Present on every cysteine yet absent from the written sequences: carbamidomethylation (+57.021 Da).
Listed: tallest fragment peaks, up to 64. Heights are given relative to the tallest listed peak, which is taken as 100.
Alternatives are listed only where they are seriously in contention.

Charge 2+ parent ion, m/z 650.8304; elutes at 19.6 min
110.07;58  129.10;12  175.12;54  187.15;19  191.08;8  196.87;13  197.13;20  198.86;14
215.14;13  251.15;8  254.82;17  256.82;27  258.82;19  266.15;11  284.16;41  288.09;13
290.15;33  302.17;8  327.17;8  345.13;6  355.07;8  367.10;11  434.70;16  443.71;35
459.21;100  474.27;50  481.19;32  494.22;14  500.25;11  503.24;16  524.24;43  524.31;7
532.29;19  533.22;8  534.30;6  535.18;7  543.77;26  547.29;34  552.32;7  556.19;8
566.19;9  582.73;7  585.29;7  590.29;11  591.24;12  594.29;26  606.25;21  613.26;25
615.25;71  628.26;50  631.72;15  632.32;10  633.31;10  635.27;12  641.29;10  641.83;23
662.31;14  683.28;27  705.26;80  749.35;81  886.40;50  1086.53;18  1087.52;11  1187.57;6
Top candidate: LTSLHSDKEDR
Chance of being right: 99%
Could also be: nothing close
PTMs: none
Monoisotopic mass: 1299.6419 Da
Precursor error: +3.3 ppm
Bond coverage: 9 of 10
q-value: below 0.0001
From protein: Slk19p (KER1, Q5ADT0)
Species: Candida albicans
Measured neutral mass: 1299.646 Da
Residues the ladder does not order: K8-E9
Fragment ions:
m/z 110.07: immonium H
m/z 175.12: y1
m/z 187.15: a2
m/z 197.13: b2-H2O
m/z 215.14: b2
m/z 251.15: int. LH
m/z 284.16: b3-H2O
m/z 290.15: y2
m/z 302.17: b3
m/z 434.70: y7-H2O++
m/z 443.71: y7++
m/z 500.25: y8++
m/z 534.30: b5-H2O
m/z 543.77: y9++
m/z 547.29: y4
m/z 552.32: b5
m/z 585.29: y10-H2O++
m/z 594.29: y10++
m/z 641.83: p-H2O++
m/z 662.31: y5
m/z 749.35: y6
m/z 886.40: y7
m/z 1086.53: y9
m/z 1187.57: y10

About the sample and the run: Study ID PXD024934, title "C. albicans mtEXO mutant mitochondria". Derived from Candida albicans. Conditions of this sample: material: isolated mitochondria; extract: FASP trypsin digest. The protein sample was treated with trypsin for digestion. Recorded with HCD fragmentation (instrument: LTQ Orbitrap Elite).